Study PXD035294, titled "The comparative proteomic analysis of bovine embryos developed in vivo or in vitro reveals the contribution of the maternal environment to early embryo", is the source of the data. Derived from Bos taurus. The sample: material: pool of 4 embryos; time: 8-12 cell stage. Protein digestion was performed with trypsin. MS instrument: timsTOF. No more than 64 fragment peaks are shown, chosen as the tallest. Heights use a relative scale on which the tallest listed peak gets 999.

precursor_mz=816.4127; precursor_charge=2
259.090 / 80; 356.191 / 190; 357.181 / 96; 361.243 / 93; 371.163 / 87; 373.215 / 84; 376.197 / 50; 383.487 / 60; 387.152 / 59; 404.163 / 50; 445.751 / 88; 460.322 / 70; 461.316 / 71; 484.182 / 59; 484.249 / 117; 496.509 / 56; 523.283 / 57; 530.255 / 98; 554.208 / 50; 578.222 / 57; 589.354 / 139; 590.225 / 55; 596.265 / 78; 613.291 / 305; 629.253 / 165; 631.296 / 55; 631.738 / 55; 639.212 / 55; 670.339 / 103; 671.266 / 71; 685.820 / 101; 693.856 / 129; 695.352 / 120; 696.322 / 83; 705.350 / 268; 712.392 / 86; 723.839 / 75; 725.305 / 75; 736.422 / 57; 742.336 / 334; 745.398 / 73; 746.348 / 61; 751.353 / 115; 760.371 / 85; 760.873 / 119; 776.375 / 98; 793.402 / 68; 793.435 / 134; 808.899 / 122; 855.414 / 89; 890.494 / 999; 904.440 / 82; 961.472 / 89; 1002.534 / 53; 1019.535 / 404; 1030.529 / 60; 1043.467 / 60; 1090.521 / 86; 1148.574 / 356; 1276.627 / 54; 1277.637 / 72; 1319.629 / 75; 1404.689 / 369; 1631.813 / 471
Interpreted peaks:
y3 +ITK 361.243
y5 +EV 589.354
y6 +F 736.422
y7 +G 793.435
y8 +P 890.494
y8²⁺ 445.751
y9 +E 1019.535
y10 +E 1148.574
y11 +Q 1276.627
y12 +Q 1404.689
b3 +INQ 356.191
b4 +Q 484.249
b5 +E 613.291
b6 +E 742.336
b9 +PGF 1043.467
y13-NH3²⁺ 751.353
b5-NH3 596.265
b6-NH3 725.305
precursor 1631.813
int. EE 259.090
int. NQQ 371.163
int. QEE 387.152
int. PGFEV 530.255
y11 13C 1277.637
Sequence: INQQEEPGFEVITK (prob. 0.99)
Chemical formula: C72H114N18O25; Monoisotopic mass: 1630.8203 Da; Matched intensity: 59%; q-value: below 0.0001; Protein's organism: Bos taurus; Observed mass: 1630.811 Da